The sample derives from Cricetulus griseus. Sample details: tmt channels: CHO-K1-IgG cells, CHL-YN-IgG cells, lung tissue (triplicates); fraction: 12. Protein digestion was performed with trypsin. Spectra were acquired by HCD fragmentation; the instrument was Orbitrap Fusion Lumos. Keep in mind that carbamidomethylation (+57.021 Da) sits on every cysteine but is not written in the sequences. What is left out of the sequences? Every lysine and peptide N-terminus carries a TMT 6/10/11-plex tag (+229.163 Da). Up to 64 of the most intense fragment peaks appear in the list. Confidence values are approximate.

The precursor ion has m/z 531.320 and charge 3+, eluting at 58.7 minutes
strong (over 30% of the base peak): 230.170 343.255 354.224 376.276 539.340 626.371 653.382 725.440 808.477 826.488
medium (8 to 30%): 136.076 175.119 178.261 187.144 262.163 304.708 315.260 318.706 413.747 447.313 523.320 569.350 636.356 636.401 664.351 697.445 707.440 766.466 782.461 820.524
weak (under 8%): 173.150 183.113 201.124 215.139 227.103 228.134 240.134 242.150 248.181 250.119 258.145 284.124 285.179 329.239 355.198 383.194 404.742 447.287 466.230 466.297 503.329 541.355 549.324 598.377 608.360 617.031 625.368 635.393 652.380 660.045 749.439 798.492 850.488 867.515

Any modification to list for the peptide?
The answer is no.

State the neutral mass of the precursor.
1590.938 Da, obtained as 3 × (m/z − 1.00728).

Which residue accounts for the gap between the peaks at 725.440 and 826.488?
The gap comes to 101.048. The residue that fits is threonine (T), residue mass 101.048.

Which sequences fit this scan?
{"LPEGVTINYK": "99%"}

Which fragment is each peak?
136.08  imm. Y
183.11  int. VT-18
187.14  int. TI-28
201.12  int. VT
215.14  int. TI
227.10  int. PE
228.13  int. IN
230.17  tag ion
240.13  int. GVT-18
258.15  int. GVT
284.12  int. PEG
315.26  a1
343.26  b1
376.28  y1
383.19  int. PEGV
539.34  y2
541.36  a3
569.35  b3
598.38  a4
608.36  b4-18
626.37  b4
636.36  y3-17
653.38  y3
697.45  a5
725.44  b5
749.44  y4-17
766.47  y4
798.49  a6
808.48  b6-18
826.49  b6
850.49  y5-17
867.52  y5

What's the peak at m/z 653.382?
The ion y3 accounts for m/z 653.382: the last 3 residues (NYK), charge 1+.

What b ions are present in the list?
b1, b3, b4, b5 and b6.